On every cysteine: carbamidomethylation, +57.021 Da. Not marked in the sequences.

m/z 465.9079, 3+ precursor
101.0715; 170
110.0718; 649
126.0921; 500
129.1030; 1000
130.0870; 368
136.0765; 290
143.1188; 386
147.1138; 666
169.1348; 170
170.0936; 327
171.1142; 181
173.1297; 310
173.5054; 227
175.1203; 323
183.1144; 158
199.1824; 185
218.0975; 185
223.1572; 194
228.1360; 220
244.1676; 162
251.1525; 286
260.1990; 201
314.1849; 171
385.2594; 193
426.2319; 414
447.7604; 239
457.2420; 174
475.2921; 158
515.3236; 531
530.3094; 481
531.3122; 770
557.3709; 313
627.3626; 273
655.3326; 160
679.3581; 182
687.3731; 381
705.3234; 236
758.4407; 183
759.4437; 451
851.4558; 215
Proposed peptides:
* GASLSEPVNHASAR: 0.60
Fragment matches: immonium H (110.0718), y8^2 (426.2319), y1 (175.1203), y8 (851.4558), a2 (101.0715), y6 (655.3326)

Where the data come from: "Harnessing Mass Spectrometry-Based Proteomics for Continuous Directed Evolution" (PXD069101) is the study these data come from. Sample origin: Saccharomyces cerevisiae. Sample details: method: nano C18 LC, Orbitrap Fusion DDA, label-free. Digestion protease: trypsin. Fragmentation type: HCD.